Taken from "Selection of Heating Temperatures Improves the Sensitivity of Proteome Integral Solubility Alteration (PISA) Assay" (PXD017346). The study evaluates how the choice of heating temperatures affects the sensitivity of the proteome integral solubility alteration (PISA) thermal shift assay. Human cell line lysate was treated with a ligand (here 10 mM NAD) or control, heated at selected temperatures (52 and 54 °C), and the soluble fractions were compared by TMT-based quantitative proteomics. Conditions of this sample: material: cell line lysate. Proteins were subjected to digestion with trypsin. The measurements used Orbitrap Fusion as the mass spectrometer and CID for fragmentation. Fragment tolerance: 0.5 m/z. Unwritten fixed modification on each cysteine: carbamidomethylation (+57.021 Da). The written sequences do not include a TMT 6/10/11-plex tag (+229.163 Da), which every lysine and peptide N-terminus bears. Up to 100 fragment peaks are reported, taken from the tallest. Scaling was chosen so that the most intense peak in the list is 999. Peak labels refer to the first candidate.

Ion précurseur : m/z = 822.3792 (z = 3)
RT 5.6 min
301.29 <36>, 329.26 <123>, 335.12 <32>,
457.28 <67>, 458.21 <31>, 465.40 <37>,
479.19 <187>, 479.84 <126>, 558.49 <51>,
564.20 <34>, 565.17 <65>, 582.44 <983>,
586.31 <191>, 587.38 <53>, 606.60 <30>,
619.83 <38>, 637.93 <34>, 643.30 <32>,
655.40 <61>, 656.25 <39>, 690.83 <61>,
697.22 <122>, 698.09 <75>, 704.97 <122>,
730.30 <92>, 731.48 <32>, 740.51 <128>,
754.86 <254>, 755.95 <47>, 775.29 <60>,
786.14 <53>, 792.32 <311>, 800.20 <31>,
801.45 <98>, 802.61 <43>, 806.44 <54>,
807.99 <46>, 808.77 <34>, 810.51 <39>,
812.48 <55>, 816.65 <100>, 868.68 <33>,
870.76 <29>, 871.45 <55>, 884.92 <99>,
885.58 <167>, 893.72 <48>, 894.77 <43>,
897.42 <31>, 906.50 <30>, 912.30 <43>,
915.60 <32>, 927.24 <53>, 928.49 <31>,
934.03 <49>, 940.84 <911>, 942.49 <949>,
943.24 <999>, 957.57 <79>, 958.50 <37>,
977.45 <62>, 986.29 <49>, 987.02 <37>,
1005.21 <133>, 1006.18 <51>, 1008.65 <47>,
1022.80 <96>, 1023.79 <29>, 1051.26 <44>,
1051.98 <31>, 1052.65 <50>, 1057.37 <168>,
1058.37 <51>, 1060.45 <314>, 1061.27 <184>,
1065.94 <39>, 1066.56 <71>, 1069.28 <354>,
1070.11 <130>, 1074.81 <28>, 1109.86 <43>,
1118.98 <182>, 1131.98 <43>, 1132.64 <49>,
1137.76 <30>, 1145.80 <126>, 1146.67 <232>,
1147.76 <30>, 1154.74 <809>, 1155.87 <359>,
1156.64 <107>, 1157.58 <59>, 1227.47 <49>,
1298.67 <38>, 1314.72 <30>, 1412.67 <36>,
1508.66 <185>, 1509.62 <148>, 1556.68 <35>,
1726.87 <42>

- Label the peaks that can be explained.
  y2 +CR = 335.12 | y4 +CS = 582.44 | y5 +D = 697.22 | y7 +CE = 986.29 | y8 +A = 1057.37 | y10 +AV = 1227.47 | y13 +PPS = 1508.66 | y13++ = 754.86 | y15++ +AR = 868.68 | y17++ +GS = 940.84 | y18++ +E = 1005.21 | y19++ +Q = 1069.28 | b1 +V = 329.26 | b2 +Q = 457.28 | b3 +E = 586.31 | b4 +G = 643.30 | b5 +S = 730.30 | b6 +A = 801.45 | b7 +R = 957.57 | b7++ = 479.19 | b10++ +PPS = 619.83 | b11++ +A = 655.40 | b12++ +V = 704.97 | b13++ +A = 740.51 | b15++ +CE = 884.92 | b16++ +D = 942.49 | b17++ +C = 1022.80 | b19++ +SC = 1145.80 | y4-H2O = 564.20 | y4-NH3 = 565.17 | a1 = 301.29 | p-H2O+++ = 816.65 | b3 isotope = 587.38 | b5 isotope = 731.48 | b6 isotope = 802.61 | b7 isotope = 958.50 | y8 isotope = 1058.37 | y13 isotope = 1509.62

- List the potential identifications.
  {"VQEGSARPPSAVACEDCSCR": "99%"}

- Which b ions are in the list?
  b1, b2, b3, b4, b5, b6, b7, b10, b11, b12, b13, b15, b16, b17 and b19.

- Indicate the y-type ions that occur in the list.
  y2, y4, y5, y7, y8, y10, y13, y15, y17, y18 and y19.

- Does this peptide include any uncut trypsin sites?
  The peptide contains none.

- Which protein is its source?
  2-(3-amino-3-carboxypropyl)histidine synthase subunit 1 (DPH1, Q9BZG8), residues 410 to 429.